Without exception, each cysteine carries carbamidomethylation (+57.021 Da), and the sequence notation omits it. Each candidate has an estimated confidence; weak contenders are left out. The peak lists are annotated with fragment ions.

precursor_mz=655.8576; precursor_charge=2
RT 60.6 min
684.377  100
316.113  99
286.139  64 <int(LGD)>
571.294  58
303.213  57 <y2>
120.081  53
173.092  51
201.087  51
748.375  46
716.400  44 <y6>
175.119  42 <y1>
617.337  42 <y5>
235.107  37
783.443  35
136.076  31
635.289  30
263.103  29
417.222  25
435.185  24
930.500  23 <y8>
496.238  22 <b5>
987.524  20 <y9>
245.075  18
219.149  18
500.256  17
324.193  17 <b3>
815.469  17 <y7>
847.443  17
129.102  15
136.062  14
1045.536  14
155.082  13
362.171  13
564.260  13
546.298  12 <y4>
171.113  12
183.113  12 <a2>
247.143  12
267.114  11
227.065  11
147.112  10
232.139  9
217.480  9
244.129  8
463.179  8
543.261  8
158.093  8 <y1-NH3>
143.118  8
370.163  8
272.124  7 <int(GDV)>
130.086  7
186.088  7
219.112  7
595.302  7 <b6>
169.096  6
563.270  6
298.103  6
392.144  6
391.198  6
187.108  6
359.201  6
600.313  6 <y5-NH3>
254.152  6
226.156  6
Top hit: (-17.03)-QVLGDVVAQDKR 99%
Formula: C56H95N17O19; Calculated mass: 1309.6990 Da; Mass error: +1.2 ppm; Intensity explained: 28%; Bonds covered: 8 of 11; From protein: Small-conductance mechanosensitive channel (PMI2038, B4F0Y1); Residues: 201-212; Organism: Proteus mirabilis; Neutral mass: 1309.701 Da; Residues whose order the peaks leave open: Q1-L3, Q9-D10
Further peaks fit a co-eluting peptide: AEDFVLAM(+15.99)GQGR, charge 2, m/z 655.31; its peaks: b2 201.087, y2 232.139, b3 316.113, y4 417.222, b4 463.179, y6 635.289, y7 748.375, y8 847.443

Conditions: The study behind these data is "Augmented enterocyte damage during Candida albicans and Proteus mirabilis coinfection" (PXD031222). Species listed for the study: Candida albicans and Proteus mirabilis HI4320. Proteins were digested with trypsin. The mass spectrometer used for acquisition was Q Exactive HF.